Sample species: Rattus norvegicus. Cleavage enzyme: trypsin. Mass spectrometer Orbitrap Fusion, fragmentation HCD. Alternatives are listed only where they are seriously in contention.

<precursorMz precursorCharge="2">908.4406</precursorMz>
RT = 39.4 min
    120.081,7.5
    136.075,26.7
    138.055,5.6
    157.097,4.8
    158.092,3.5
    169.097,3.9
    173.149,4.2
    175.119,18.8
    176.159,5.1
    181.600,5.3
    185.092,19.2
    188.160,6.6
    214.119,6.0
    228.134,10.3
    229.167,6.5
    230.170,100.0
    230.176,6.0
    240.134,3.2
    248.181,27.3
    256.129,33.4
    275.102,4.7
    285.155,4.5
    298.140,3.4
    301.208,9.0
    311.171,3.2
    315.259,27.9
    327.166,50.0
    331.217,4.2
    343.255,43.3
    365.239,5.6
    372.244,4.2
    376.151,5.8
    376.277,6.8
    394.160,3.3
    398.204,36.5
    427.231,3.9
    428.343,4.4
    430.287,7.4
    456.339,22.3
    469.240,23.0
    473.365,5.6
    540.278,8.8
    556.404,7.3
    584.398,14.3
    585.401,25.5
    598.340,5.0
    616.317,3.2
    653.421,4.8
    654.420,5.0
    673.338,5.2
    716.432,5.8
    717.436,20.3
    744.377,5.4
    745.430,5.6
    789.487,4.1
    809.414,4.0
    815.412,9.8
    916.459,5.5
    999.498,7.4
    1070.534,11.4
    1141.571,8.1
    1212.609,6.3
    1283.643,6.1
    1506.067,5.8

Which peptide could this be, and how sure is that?
(ac)-AAAAAAAAAAM(ox)TAAGGGGAGAAR
Reliability: 99%
Runners-up: none close

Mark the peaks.
157.10: a2, 158.09: y1-NH3, 175.12: y1, 185.09: b2, 214.12: internal-AAA, 228.13: a3, 256.13: b3, 285.16: internal-AAAA, 327.17: b4, 398.20: b5, 469.24: b6, 540.28: b7, 616.32: y8, 673.34: y9, 744.38: y10, 815.41: y11, 916.46: y12, 999.50: y13-CH4SO, 1070.53: y14-CH4SO, 1141.57: y15-CH4SO, 1212.61: y16-CH4SO, 1283.64: y17-CH4SO

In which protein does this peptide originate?
ADP-ribosylhydrolase ARH3 (Adprs, F7FP45), residues 2 to 24.

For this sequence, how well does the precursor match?
Calculated m/z: 908.4419; error: -1.5 ppm.